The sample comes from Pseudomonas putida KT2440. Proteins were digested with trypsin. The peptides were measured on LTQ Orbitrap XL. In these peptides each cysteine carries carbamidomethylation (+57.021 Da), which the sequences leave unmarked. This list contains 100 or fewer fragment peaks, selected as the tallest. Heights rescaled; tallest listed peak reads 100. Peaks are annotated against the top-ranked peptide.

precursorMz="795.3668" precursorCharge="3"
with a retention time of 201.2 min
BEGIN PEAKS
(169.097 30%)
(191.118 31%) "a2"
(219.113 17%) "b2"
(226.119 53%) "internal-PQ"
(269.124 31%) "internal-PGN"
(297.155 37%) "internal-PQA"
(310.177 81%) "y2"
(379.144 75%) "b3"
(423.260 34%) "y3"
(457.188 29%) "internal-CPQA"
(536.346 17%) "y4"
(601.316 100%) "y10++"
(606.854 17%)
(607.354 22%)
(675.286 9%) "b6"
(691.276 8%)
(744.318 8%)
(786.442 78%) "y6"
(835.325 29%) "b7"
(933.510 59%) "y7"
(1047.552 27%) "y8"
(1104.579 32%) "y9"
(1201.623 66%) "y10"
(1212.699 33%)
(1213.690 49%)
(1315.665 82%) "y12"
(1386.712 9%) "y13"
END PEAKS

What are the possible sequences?
AFCPQACYAGGPGNFSYLLYK
Posterior probability: 99%